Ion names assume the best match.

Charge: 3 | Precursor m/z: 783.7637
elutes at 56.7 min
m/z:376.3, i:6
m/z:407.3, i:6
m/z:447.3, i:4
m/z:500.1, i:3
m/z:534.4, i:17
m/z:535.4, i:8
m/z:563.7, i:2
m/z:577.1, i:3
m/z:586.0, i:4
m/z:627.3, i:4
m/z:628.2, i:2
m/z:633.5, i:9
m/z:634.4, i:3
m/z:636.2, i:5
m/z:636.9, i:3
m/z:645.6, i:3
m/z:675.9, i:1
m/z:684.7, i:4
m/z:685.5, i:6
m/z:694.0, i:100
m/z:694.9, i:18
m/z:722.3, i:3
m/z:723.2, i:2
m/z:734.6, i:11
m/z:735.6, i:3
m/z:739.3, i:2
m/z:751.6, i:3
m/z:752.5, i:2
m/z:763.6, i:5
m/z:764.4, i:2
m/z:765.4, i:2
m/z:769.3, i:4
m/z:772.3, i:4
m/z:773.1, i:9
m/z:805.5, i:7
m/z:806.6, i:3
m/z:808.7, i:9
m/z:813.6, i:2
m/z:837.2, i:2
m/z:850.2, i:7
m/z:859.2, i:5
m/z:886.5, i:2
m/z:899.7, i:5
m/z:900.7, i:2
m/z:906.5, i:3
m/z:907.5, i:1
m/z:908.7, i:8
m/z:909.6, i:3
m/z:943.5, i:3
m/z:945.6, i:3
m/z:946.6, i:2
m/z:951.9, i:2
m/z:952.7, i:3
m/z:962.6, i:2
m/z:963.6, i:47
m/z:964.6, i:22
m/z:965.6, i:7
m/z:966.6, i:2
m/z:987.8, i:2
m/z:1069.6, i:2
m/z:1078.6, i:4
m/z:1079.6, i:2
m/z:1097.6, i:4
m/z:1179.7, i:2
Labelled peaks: 376.3 -> y1; 447.3 -> y2; 534.4 -> y3; 633.5 -> y4; 734.6 -> y5; 805.5 -> y6; 906.5 -> y7; 963.6 -> y8; 1078.6 -> y9; 1179.7 -> y10; 813.6 -> b5; 1069.6 -> b8; 586.0 -> b9^2+; 694.0 -> b11^2+; 773.1 -> b13^2+; 808.7 -> b14^2+; 908.7 -> b16^2+; 634.4 -> y4 isotope; 735.6 -> y5 isotope; 806.6 -> y6 isotope; 907.5 -> y7 isotope; 964.6 -> y8 isotope; 1079.6 -> y9 isotope
Candidates, best first:
* [+229.1629]-RGQIEGQATTN[+0.9840]GTATVSAK[+229.1629] [confident, 98%]
Modifications: a TMT 6/10/11-plex tag on the N-terminus, deamidation on N11 and a TMT 6/10/11-plex tag on K19 | Mass error: -0.4 ppm | Matched intensity: 65% | Cleavages seen: 12 of 18 | Taxon: Synechococcus elongatus

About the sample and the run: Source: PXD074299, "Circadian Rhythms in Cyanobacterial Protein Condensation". Sampled organism(s): Synechococcus elongatus PCC 7942 = FACHB-805. Peptides were generated by digestion with trypsin. MS instrument: Orbitrap Fusion Lumos | fragmentation: CID. MS2 resolution: low (0.5 m/z tolerance).